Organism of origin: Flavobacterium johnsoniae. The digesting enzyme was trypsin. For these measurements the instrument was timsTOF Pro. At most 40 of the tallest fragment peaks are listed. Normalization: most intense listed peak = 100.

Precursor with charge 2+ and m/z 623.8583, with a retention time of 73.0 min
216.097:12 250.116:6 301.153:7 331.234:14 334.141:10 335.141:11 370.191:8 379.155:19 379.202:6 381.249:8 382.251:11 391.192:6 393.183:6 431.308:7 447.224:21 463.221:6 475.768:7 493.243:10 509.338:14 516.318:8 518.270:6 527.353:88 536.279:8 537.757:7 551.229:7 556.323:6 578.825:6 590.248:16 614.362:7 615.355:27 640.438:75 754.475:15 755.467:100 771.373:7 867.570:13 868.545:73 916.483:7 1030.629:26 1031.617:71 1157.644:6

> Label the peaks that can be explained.
216.097: b2
331.234: y3
379.155: b3
381.249: internal-PVLA
516.318: y9++
527.353: y5
590.248: b5-NH3
615.355: precursor-NH3++
640.438: y6
755.467: y7
868.545: y8
916.483: b8
1031.617: y9

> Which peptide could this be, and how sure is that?
TNYLN[Deamidated]IPVLAK
Confidence in the match: confident

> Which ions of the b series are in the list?
b2, b3 and b8.

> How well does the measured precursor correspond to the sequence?
From the calculated m/z, 623.8557, an error of +4.1 ppm follows.